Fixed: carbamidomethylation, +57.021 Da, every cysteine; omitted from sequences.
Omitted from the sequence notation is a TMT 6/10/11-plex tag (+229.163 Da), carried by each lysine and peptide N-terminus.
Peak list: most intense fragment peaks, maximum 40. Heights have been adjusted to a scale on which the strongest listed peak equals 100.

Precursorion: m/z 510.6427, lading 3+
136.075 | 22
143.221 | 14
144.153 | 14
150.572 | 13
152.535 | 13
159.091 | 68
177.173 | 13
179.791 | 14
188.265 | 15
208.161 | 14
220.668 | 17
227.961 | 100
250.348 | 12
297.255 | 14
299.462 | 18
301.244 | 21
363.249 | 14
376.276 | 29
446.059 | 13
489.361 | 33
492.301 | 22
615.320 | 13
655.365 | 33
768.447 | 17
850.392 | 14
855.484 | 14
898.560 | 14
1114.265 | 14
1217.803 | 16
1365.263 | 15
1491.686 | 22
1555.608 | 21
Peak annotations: 136.075 [imm Y]; 159.091 [imm W]; 301.244 [a1]; 376.276 [y1]; 489.361 [y2]; 492.301 [b2]; 655.365 [b3]; 768.447 [b4]; 855.484 [b5]
Rank 1: VYYLSWLK [secure]
Mods: only the fixed ones; Elemental formula: C71[13C]8H118N12[15N]2O16; Explained intensity: 38%; Bond coverage: 6 of 7; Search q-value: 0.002; Order not fixed by the main ion series: V1-Y2

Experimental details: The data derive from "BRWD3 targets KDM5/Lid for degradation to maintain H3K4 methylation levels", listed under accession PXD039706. Sample from Drosophila melanogaster. Sample details: material: embryos; time: 18-24 h after egg laying; extract: anti-HA immunoprecipitation; mixed conditions: BRWD3-HA IP and Oregon-R control IP, 3 replicates each. Protease for the digest: trypsin. Run on Orbitrap Fusion, fragmented with HCD.